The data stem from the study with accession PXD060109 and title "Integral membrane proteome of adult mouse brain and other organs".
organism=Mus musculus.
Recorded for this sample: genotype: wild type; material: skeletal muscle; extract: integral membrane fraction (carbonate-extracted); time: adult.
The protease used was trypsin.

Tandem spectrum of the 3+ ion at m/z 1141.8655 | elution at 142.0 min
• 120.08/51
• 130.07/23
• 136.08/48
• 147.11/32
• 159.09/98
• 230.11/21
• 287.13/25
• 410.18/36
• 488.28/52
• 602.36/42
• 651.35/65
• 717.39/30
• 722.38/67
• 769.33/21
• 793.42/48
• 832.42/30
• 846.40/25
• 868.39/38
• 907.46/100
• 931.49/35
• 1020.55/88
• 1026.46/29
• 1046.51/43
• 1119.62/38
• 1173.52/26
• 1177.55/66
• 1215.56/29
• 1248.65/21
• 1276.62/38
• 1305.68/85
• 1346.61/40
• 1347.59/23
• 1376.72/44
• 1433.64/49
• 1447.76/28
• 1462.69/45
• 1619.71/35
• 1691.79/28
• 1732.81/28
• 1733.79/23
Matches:
1) [-17.0265]-QQLEEDLRGYMSWITQGEVMDVDDLREGK (0.99)
Modified residues: cyclisation to pyroglutamate on the N-terminus | Chemical formula: C146H227N39O52S2 | Calculated mass: 3422.5759 Da | Intensity explained: 46% | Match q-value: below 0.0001 | From protein: Voltage-dependent L-type calcium channel subunit alpha-1S (Cacna1s, Q02789) | Location: 357-385 | Observed mass: 3422.575 Da | Order not shown by the fragments: Q1-Y10, T15-Q16, G17-E18, L25-G28
Fragment ions: 136.08 is imm Y, 147.11 is y1, 159.09 is imm W, 230.11 is internal TQ, 287.13 is internal TQG, 602.36 is y5, 717.39 is y6, 832.42 is y7, 846.40 is y15^2, 931.49 is y8, 1046.51 is y9, 1177.55 is y10, 1215.56 is b10, 1276.62 is y11, 1346.61 is b11, 1433.64 is b12, 1462.69 is y13, 1619.71 is b13, 1691.79 is y15, 1732.81 is b14